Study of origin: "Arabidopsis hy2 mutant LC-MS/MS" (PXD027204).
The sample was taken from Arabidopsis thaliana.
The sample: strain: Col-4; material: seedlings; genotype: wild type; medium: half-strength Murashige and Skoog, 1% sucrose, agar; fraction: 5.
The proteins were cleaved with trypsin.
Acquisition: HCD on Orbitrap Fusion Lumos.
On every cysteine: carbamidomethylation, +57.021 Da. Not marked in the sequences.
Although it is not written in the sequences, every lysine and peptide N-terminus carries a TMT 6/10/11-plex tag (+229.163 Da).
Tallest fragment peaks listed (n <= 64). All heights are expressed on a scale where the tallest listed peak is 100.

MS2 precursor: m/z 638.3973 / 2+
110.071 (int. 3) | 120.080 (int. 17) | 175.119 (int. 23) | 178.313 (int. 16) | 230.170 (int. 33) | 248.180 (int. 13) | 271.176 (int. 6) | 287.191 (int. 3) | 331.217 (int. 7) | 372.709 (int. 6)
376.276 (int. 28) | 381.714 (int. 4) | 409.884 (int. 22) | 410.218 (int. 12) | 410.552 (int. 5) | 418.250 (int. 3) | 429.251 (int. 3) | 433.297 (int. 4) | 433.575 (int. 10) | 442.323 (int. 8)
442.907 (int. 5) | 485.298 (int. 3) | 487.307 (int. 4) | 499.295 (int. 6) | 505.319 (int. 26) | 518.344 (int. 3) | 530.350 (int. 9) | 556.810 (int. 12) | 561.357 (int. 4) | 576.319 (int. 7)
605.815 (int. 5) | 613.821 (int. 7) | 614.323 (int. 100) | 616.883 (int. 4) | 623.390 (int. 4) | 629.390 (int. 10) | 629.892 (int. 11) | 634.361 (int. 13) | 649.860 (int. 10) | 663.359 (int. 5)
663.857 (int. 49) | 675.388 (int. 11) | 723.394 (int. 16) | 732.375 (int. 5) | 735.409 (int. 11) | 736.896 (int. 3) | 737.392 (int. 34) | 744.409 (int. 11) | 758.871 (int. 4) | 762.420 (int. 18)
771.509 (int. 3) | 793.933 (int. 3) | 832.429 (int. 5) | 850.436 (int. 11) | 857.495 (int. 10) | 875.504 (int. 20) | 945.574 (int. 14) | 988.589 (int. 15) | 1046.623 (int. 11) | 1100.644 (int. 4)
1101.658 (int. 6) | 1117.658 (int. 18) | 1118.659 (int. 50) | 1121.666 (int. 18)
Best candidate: TSSAVSLILR
Posterior probability: 99%
Elemental formula: C53[13C]4H103N14[15N]O17 | Monoisotopic mass: 1274.7761 Da | Precursor mass error: +3.1 ppm | Intensity explained: 24% | Bond coverage: 9 of 9 | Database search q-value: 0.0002
Labelled peaks:
110.071 (int. 3) [unassigned] | 120.080 (int. 17) [unassigned] | 175.119 (int. 23) [y1+] | 178.313 (int. 16) [unassigned] | 230.170 (int. 33) [intact tag] | 248.180 (int. 13) [unassigned] | 271.176 (int. 6) [y2-NH3+] | 287.191 (int. 3) [unassigned] | 331.217 (int. 7) [b1+] | 372.709 (int. 6) [unassigned]
376.276 (int. 28) [unassigned] | 381.714 (int. 4) [unassigned] | 409.884 (int. 22) [unassigned] | 410.218 (int. 12) [unassigned] | 410.552 (int. 5) [unassigned] | 418.250 (int. 3) [b2+] | 429.251 (int. 3) [unassigned] | 433.297 (int. 4) [unassigned] | 433.575 (int. 10) [unassigned] | 442.323 (int. 8) [unassigned]
442.907 (int. 5) [unassigned] | 485.298 (int. 3) [unassigned] | 487.307 (int. 4) [unassigned] | 499.295 (int. 6) [unassigned] | 505.319 (int. 26) [unassigned] | 518.344 (int. 3) [unassigned] | 530.350 (int. 9) [unassigned] | 556.810 (int. 12) [unassigned] | 561.357 (int. 4) [unassigned] | 576.319 (int. 7) [b4+]
605.815 (int. 5) [unassigned] | 613.821 (int. 7) [unassigned] | 614.323 (int. 100) [unassigned] | 616.883 (int. 4) [unassigned] | 623.390 (int. 4) [unassigned] | 629.390 (int. 10) [precursor-H2O++] | 629.892 (int. 11) [precursor-H2O++ iso1] | 634.361 (int. 13) [unassigned] | 649.860 (int. 10) [unassigned] | 663.359 (int. 5) [unassigned]
663.857 (int. 49) [unassigned] | 675.388 (int. 11) [b5+] | 723.394 (int. 16) [unassigned] | 732.375 (int. 5) [unassigned] | 735.409 (int. 11) [unassigned] | 736.896 (int. 3) [unassigned] | 737.392 (int. 34) [unassigned] | 744.409 (int. 11) [b6-H2O+] | 758.871 (int. 4) [unassigned] | 762.420 (int. 18) [b6+]
771.509 (int. 3) [y7+] | 793.933 (int. 3) [unassigned] | 832.429 (int. 5) [unassigned] | 850.436 (int. 11) [unassigned] | 857.495 (int. 10) [b7-H2O+] | 875.504 (int. 20) [b7+] | 945.574 (int. 14) [y9+] | 988.589 (int. 15) [b8+] | 1046.623 (int. 11) [unassigned] | 1100.644 (int. 4) [unassigned]
1101.658 (int. 6) [unassigned] | 1117.658 (int. 18) [unassigned] | 1118.659 (int. 50) [unassigned] | 1121.666 (int. 18) [unassigned]